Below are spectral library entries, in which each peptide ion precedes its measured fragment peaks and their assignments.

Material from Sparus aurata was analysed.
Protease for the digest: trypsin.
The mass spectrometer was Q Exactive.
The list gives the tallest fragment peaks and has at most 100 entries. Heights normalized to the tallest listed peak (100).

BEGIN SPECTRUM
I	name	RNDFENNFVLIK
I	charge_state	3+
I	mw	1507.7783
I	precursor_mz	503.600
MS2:
{110.071, 5}
{112.087, 3} R-NH3 immonium
{120.080, 100} F immonium
{129.102, 17} y1-H2O
{130.049, 5}
{130.086, 20} y1-NH3
{136.075, 4}
{143.117, 5}
{147.112, 36} y1
{157.108, 2}
{171.112, 2}
{173.127, 2}
{175.118, 5}
{183.076, 2}
{185.164, 4} internal VL-CO
{197.127, 2}
{199.179, 16} internal LI-CO
{200.102, 2}
{200.138, 2}
{201.122, 4}
{202.081, 3}
{212.065, 3}
{213.159, 7} internal VL
{219.148, 3} internal FV-CO
{226.081, 3}
{227.174, 7} internal LI
{228.133, 2}
{229.092, 4} internal NN
{234.122, 3} internal NF-CO
{235.107, 2}
{242.185, 3} y2-H2O
{243.133, 3}
{247.143, 7} internal FV
{253.128, 4}
{260.195, 21} y2
{262.117, 3} internal NF
{271.150, 8} b2
{287.170, 4}
{311.133, 2}
{314.191, 7}
{315.164, 3}
{323.097, 2}
{329.143, 3}
{344.158, 2}
{350.205, 3}
{356.215, 2}
{359.133, 2}
{360.226, 5} internal FVL
{361.185, 5} internal NFV
{366.678, 9}
{369.150, 5} b3-NH3
{369.196, 3}
{373.279, 20} y3
{376.159, 5} internal NNF
{386.176, 81} b3
{413.179, 2}
{424.191, 3}
{425.143, 4}
{427.252, 2}
{430.209, 2}
{441.175, 2}
{442.227, 2}
{445.688, 2} b7²⁺
{458.201, 3}
{472.347, 17} y4
{474.269, 2} internal NFVL
{475.227, 3} internal NNFV
{480.733, 4}
{496.712, 2}
{505.249, 3} a4
{506.255, 5}
{519.223, 2} b8²⁺
{524.212, 3}
{533.244, 37} b4
{537.735, 2}
{541.238, 2}
{555.310, 5}
{619.414, 10} y5
{634.291, 8} a5
{637.812, 2}
{662.285, 21} b5
{668.393, 2}
{679.313, 3}
{732.349, 20}
{733.455, 5} y6
{748.331, 2} a6
{758.316, 2} b6-H2O
{759.304, 2} b6-NH3
{776.328, 13} b6
{830.472, 4} y7-NH3
{847.374, 5}
{847.497, 5} y7
{856.319, 2}
{862.375, 3} a7
{873.344, 8} b7-NH3
{890.370, 11} b7
{942.492, 2}
{960.450, 3}
{1020.410, 2} b8-NH3
{1037.438, 2} b8
END SPECTRUM
P(correct): 0.99

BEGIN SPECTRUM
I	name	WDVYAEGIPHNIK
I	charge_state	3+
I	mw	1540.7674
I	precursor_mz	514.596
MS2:
{110.071, 31} H immonium
{120.080, 100}
{129.102, 31} y1-H2O
{130.065, 24}
{130.086, 18} y1-NH3
{132.080, 21}
{136.075, 67} Y immonium
{143.117, 13}
{147.112, 29} y1
{155.081, 12}
{159.091, 61} W immonium
{166.060, 5}
{170.059, 27}
{173.091, 5}
{173.128, 8}
{175.118, 16}
{185.164, 5}
{187.070, 5}
{187.107, 13}
{199.180, 10}
{200.138, 6}
{201.086, 7}
{201.122, 9}
{202.085, 7}
{203.102, 5}
{207.112, 13}
{214.097, 5}
{215.102, 9}
{217.096, 8}
{217.132, 7}
{218.149, 6}
{231.097, 7}
{235.107, 12}
{235.118, 27}
{235.143, 13}
{242.112, 6}
{243.133, 5}
{245.091, 5}
{251.149, 5}
{252.108, 6}
{258.107, 8} internal AEG
{263.138, 8}
{264.108, 5}
{282.118, 18}
{285.086, 22}
{300.154, 6} internal EGI
{302.112, 22} b2
{304.678, 35} y5²⁺
{323.686, 21}
{349.160, 20} internal PHN
{356.159, 8}
{357.210, 6} y3-NH3
{367.207, 5}
{374.238, 19} y3
{383.275, 9}
{384.153, 8}
{393.187, 6}
{395.202, 6}
{396.161, 9}
{401.180, 7} b3
{402.244, 16}
{421.170, 5} internal YAEG
{444.238, 9}
{458.306, 6}
{460.275, 4}
{462.244, 18} internal IPHN
{481.250, 7}
{509.245, 10}
{511.297, 18} y4
{519.222, 8}
{525.218, 5}
{526.200, 5}
{537.348, 17}
{543.229, 14}
{547.216, 9}
{549.312, 24}
{573.363, 8}
{580.389, 5}
{590.338, 7}
{599.349, 6}
{608.348, 98} y5
{618.252, 10}
{628.317, 6}
{639.287, 5}
{646.364, 35}
{656.311, 8}
{665.406, 15}
{702.400, 6}
{708.449, 4}
{712.432, 6}
{728.407, 6}
{733.396, 5}
{778.453, 13} y7
{790.417, 15}
{803.446, 6}
{804.316, 7}
{869.457, 5}
{887.469, 65}
{907.495, 9} y8
{978.533, 10} y9
END SPECTRUM
P(correct): 0.99

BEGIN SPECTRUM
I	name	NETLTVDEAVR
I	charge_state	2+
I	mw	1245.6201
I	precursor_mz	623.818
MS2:
{91.193, 16}
{92.654, 100}
{108.795, 18}
{110.496, 19}
{144.323, 18}
{164.935, 18}
{175.118, 36} y1
{198.061, 17}
{216.097, 33} a2
{226.081, 25} b2-H2O
{244.092, 36} b2
{276.770, 19}
{282.870, 28}
{306.539, 18}
{313.088, 19}
{327.128, 44} b3-H2O
{418.496, 20}
{448.813, 22}
{454.210, 20}
{492.349, 18}
{589.290, 23} y5
{598.903, 22}
{688.355, 28} y6
{705.876, 18}
{789.407, 51} y7
{907.274, 20}
{1003.534, 27} y9
{1076.998, 20}
{1228.594, 27}
END SPECTRUM
P(correct): 0.99

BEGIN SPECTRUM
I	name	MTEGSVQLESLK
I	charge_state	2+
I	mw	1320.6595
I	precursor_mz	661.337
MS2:
{92.653, 42}
{93.683, 8}
{99.627, 8}
{101.071, 11} Q immonium
{101.899, 9}
{104.053, 34} M immonium
{104.359, 8}
{104.365, 8}
{106.644, 10}
{106.721, 9}
{122.604, 9}
{129.102, 15} y1-H2O
{136.076, 39}
{143.081, 23}
{147.113, 22} y1
{160.079, 44}
{169.061, 11}
{173.128, 12}
{175.119, 15}
{181.982, 9}
{185.091, 12}
{193.578, 10}
{203.102, 10}
{205.100, 18} a2
{214.078, 9}
{215.085, 20} b2-H2O
{231.098, 14}
{233.095, 17} b2
{245.899, 9}
{260.197, 10} y2
{282.874, 11}
{343.209, 16}
{344.126, 14} b3-H2O
{441.997, 12}
{504.224, 10}
{543.064, 11}
{589.351, 14} y5
{700.387, 12} y6-NH3
{701.371, 100}
{717.414, 14} y6
{737.779, 13}
{765.304, 25}
{878.388, 21}
{915.460, 13}
{960.530, 37} y9
{1089.578, 23} y10
END SPECTRUM
P(correct): 0.99